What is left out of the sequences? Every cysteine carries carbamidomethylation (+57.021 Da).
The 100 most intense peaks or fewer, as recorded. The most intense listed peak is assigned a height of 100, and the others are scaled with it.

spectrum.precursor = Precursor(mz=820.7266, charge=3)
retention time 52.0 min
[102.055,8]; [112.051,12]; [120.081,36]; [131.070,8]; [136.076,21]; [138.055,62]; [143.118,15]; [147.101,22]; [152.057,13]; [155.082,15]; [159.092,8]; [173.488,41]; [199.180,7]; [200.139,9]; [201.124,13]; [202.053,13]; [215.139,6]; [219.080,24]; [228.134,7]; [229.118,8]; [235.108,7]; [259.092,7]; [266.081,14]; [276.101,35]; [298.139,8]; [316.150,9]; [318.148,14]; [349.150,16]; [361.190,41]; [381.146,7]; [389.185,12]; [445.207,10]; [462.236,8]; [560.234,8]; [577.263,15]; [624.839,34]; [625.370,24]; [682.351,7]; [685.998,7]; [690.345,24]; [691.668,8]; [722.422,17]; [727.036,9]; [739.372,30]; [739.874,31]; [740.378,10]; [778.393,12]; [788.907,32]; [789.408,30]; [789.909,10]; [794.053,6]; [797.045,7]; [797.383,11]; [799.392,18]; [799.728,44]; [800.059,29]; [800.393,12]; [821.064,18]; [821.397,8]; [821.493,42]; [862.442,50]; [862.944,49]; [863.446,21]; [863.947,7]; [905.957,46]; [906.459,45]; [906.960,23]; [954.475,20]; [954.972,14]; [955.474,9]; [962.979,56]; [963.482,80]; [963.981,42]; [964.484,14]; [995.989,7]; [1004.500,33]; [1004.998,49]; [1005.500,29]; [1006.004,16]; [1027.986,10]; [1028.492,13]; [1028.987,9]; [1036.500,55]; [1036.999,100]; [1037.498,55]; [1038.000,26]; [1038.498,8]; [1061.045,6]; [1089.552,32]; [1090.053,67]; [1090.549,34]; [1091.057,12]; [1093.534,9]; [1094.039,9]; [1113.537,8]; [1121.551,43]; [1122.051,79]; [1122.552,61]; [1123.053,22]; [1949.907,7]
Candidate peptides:
* AM[+15.9949]GIM[+15.9949]NSFVNDIFERIAGEASR	99%
Modified residues: oxidation on M2 and oxidation on M5
Molecular formula: C104H166N30O35S2
Calculated mass: 2459.1573 Da
Precursor error: +0.3 ppm
Share of listed intensity explained: 74%
Neutral mass: 2459.158 Da
What each peak is: y4 (462.236), y11++ (624.839), y12++ (682.351), y13++ (739.372), y14++ (788.907), y15++ (862.442), y16++ (905.957), y17++ (962.979), y18++ (1036.500), y20++ (1121.551), y21+++ (797.045), b2 (219.080), b3 (276.101), b4 (389.185), y4-NH3 (445.207), y18-CH4SO++ (1004.500), y18-NH3++ (1027.986), y20-CH4SO++ (1089.552), b2-CH4SO (155.082), a4 (361.190), p-CH4SO+++ (799.392), M[+15.9949]GI internal (318.148), NSF internal (349.150), imm E (102.055), imm F (120.081), y13++ M+1 (739.874), y13++ M+2 (740.378), y14++ M+1 (789.408), y14++ M+2 (789.909), y21+++ M+1 (797.383), p-CH4SO+++ M+1 (799.728), p-CH4SO+++ M+2 (800.059), p-CH4SO+++ M+3 (800.393), y15++ M+1 (862.944), y15++ M+2 (863.446), y15++ M+3 (863.947), y16++ M+1 (906.459), y16++ M+2 (906.960), y17++ M+1 (963.482), y17++ M+2 (963.981), y17++ M+3 (964.484), y18-CH4SO++ M+1 (1004.998), y18-CH4SO++ M+2 (1005.500), y18-CH4SO++ M+3 (1006.004), y18-NH3++ M+1 (1028.492), y18-NH3++ M+2 (1028.987), y18++ M+1 (1036.999), y18++ M+2 (1037.498), y18++ M+3 (1038.000), y20-CH4SO++ M+1 (1090.053), y20-CH4SO++ M+2 (1090.549), y20-CH4SO++ M+3 (1091.057), y20++ M+1 (1122.051), y20++ M+2 (1122.552), y20++ M+3 (1123.053)

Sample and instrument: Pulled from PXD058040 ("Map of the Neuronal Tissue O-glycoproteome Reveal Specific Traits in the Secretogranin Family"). The sample was obtained from Homo sapiens. Sample details: strain: SH-SY5Y; material: conditioned culture medium (secretome); genotype: wild type; medium: serum-free RPMI. The peptides result from digestion with trypsin. Instrument: Orbitrap Fusion (fragmentation by HCD).